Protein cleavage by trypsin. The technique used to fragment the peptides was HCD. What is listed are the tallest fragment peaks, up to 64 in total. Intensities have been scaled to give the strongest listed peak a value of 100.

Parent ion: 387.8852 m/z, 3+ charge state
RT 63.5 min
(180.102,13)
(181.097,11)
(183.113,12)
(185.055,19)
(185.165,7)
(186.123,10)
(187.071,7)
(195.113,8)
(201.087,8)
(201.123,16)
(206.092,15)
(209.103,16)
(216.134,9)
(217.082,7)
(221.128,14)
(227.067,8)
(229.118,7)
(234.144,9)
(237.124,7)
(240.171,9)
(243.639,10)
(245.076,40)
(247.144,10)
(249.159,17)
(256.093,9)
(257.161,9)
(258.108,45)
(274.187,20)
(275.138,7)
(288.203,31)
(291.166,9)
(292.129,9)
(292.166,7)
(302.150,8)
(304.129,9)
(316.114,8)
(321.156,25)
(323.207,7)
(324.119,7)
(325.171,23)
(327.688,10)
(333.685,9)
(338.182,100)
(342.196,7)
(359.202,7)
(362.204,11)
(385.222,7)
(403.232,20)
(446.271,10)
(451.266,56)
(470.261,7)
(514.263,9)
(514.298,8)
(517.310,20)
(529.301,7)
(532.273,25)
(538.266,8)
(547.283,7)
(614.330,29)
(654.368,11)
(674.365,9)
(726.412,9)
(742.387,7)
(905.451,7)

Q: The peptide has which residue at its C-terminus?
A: It is arginine (R).

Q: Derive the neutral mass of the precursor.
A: Take the m/z, subtract 1.00728, multiply what remains by 3, and you get 1160.634 Da.

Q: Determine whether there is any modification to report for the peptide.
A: None to report.

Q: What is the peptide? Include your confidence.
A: KKYQYLYR (near certain, 99%)

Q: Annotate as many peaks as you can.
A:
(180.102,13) [?]
(181.097,11) [?]
(183.113,12) [?]
(185.055,19) [?]
(185.165,7) [?]
(186.123,10) [?]
(187.071,7) [?]
(195.113,8) [?]
(201.087,8) [?]
(201.123,16) [?]
(206.092,15) [?]
(209.103,16) [?]
(216.134,9) [?]
(217.082,7) [?]
(221.128,14) [?]
(227.067,8) [?]
(229.118,7) [?]
(234.144,9) [?]
(237.124,7) [?]
(240.171,9) [b2-NH3]
(243.639,10) [?]
(245.076,40) [?]
(247.144,10) [?]
(249.159,17) [?]
(256.093,9) [?]
(257.161,9) [?]
(258.108,45) [?]
(274.187,20) [?]
(275.138,7) [?]
(288.203,31) [?]
(291.166,9) [?]
(292.129,9) [?]
(292.166,7) [?]
(302.150,8) [?]
(304.129,9) [?]
(316.114,8) [?]
(321.156,25) [y2-NH3]
(323.207,7) [?]
(324.119,7) [?]
(325.171,23) [?]
(327.688,10) [?]
(333.685,9) [?]
(338.182,100) [y2]
(342.196,7) [?]
(359.202,7) [?]
(362.204,11) [?]
(385.222,7) [?]
(403.232,20) [b3-NH3]
(446.271,10) [?]
(451.266,56) [y3]
(470.261,7) [?]
(514.263,9) [?]
(514.298,8) [?]
(517.310,20) [?]
(529.301,7) [?]
(532.273,25) [?]
(538.266,8) [?]
(547.283,7) [?]
(614.330,29) [y4]
(654.368,11) [?]
(674.365,9) [?]
(726.412,9) [?]
(742.387,7) [y5]
(905.451,7) [y6]